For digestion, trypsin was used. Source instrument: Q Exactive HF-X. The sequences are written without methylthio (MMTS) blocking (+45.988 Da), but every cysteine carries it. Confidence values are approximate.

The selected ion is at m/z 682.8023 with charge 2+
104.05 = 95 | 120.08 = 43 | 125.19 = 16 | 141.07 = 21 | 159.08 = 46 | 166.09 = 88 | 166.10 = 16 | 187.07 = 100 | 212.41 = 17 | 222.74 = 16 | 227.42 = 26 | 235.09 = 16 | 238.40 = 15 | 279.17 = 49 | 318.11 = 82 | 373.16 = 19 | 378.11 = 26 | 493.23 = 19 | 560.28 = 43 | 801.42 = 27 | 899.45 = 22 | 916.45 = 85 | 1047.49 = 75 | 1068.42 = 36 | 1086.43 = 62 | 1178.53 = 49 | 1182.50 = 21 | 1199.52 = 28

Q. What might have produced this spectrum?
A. GEMMDLQHGSLF (99%)

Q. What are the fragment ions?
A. 104.05 (immonium M) | 120.08 (immonium F) | 159.08 (a2) | 166.09 (y1) | 187.07 (b2) | 279.17 (y2) | 318.11 (b3) | 378.11 (internal MMD) | 560.28 (y5) | 801.42 (y7) | 916.45 (y8) | 1047.49 (y9) | 1068.42 (b10-H2O) | 1086.43 (b10) | 1178.53 (y10) | 1182.50 (b11-NH3) | 1199.52 (b11)